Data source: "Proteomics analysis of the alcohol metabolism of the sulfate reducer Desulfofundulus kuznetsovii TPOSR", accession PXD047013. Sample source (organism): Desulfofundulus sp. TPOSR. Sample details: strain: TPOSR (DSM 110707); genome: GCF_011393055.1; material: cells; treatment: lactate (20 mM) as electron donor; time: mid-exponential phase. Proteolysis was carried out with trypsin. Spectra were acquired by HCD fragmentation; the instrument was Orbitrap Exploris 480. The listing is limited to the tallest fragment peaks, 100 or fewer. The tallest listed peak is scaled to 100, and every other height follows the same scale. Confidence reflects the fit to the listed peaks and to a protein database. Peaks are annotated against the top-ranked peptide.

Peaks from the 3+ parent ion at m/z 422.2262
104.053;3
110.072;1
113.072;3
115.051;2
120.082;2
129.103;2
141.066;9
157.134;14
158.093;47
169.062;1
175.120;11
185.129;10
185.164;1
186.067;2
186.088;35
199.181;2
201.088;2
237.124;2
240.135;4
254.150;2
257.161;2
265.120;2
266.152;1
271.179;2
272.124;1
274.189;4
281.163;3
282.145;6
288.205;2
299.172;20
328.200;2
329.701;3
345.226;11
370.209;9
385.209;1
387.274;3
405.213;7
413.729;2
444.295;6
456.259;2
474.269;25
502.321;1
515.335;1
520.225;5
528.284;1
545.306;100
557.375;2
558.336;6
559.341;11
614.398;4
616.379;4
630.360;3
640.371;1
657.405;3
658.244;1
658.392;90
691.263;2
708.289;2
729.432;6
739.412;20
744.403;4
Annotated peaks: {"y1": 175.120, "y2": 274.189, "y3": 387.274, "y4": 444.295, "y5": 557.375, "y6": 614.398, "b6": 520.225, "b8": 708.289, "y1-NH3": 158.093, "y2-NH3": 257.161, "b8-NH3": 691.263, "M immonium": 104.053, "H immonium": 110.072}
Best candidate: HGGPGNMGLGLVR, 99%
Chemical formula: C53H89N19O15S
Calculated monoisotopic mass: 1263.6506 Da
Precursor error: +4.9 ppm
Explained intensity: 17%
Bonds covered: 7 of 12
From protein: Adenine deaminase (ade, A0A1M6IH43)
Protein positions: 457-469
Measured neutral mass: 1263.657 Da
Residues the ladder does not order: H1-N6